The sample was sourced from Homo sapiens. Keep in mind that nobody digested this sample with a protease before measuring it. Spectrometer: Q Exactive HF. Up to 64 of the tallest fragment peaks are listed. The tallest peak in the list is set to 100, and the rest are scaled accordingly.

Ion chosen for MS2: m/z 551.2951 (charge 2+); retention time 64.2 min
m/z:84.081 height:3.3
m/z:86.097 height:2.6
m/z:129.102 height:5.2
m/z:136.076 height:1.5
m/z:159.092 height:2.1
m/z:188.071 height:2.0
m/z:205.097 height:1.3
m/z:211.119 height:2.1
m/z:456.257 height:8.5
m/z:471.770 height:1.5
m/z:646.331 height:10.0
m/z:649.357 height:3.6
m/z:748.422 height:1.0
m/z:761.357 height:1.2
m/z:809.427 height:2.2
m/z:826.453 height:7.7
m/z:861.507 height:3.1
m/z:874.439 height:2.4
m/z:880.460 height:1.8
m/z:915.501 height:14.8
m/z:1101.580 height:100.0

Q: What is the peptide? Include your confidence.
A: {"ARLDVRDAW": 0.99}

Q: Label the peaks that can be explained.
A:
imm L/I: 86.097
imm W: 159.092
y1: 205.097
b2-NH3: 211.119
b4: 456.257
y5: 646.331
y6: 761.357
b7-NH3: 809.427
b7: 826.453
y7: 874.439
b8-NH3: 880.460
parent: 1101.580